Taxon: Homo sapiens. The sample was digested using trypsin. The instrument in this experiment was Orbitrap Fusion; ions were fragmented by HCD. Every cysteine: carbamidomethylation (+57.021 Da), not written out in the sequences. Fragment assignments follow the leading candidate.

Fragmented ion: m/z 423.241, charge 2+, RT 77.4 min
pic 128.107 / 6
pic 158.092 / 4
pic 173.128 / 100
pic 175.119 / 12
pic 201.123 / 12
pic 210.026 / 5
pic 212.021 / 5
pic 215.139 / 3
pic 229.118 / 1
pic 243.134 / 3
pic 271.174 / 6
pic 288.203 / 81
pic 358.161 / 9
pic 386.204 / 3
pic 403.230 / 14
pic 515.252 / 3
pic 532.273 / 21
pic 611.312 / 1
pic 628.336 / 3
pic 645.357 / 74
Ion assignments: 175.119: y1 | 288.203: y2 | 403.230: y3 | 532.273: y4 | 645.357: y5 | 201.123: b2 | 158.092: y1-NH3 | 271.174: y2-NH3 | 386.204: y3-NH3 | 628.336: y5-NH3 | 173.128: a2 | 215.139: internal-LE-CO | 229.118: internal-DI | 243.134: internal-LE | 358.161: internal-LED
Proposed peptide: SLLEDIR - 0.50 / SILEN[+0.9840]LR - 0.40
Different peptides fit this precursor.
Precursor neutral mass: 844.467 Da